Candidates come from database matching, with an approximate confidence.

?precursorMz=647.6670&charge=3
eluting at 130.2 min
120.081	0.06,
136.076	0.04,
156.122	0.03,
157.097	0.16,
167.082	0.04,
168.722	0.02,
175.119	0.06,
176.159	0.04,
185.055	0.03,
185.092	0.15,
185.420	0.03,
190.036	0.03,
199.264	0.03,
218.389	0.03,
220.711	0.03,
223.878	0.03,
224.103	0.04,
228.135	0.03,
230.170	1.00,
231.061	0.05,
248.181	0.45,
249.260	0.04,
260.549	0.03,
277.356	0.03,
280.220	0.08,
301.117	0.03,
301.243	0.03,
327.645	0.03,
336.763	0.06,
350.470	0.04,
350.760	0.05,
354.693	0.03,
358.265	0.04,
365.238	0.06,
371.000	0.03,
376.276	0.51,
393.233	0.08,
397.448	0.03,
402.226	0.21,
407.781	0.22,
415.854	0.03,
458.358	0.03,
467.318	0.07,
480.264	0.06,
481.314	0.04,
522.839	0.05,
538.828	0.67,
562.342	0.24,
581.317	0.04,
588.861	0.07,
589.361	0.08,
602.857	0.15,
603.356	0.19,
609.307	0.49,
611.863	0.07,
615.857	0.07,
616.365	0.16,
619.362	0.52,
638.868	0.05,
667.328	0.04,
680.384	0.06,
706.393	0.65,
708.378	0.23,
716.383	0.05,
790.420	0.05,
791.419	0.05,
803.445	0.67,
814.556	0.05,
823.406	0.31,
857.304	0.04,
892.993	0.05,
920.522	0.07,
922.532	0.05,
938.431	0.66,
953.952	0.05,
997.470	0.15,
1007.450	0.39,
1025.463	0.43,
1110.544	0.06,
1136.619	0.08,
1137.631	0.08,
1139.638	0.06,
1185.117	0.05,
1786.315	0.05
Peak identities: 376.276 is y1 | 562.342 is y3 | 619.362 is y4 | 706.393 is y5 | 803.445 is y6 | 402.226 is y6 2+ | 393.233 is b1 | 480.264 is b2 | 609.307 is b3 | 708.378 is b4 | 823.406 is b5 | 938.431 is b6 | 1025.463 is b7 | 358.265 is y1-H2O | 1007.450 is b7-H2O | 365.238 is a1 | 581.317 is a3 | 680.384 is a4 | 997.470 is a7 | 157.097 is internal PS-CO | 167.082 is internal PS-H2O | 185.092 is internal PS | 231.061 is internal DD | 136.076 is imm. Y | 230.170 is tag ion
Peptide matches:
* [TMT6plex]-YSEVDDSLPSGGEK[TMT6plex] - 99%
Mods: a TMT 6/10/11-plex tag on the N-terminus and a TMT 6/10/11-plex tag on K14
Error: +0.6 ppm
Protein: CTD small phosphatase-like protein 2 (CTDSPL2, Q05D32)
Position in protein: 27-40
Observed mass: 1939.979 Da

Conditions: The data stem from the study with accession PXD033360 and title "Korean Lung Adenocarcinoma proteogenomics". Sampled organism(s): Homo sapiens. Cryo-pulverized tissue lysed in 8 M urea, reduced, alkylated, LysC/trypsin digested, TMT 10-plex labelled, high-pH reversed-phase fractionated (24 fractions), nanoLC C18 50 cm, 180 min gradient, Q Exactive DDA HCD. Conditions of this sample: material: lung tissue; clinical group: never-smoker lung adenocarcinoma without EGFR or ALK alteration; extract: tryptic peptides, high-pH reversed-phase fraction, global proteome; fraction: 14. Enzyme: trypsin. The peptide ions were fragmented by HCD; the mass spectrometer was Q Exactive.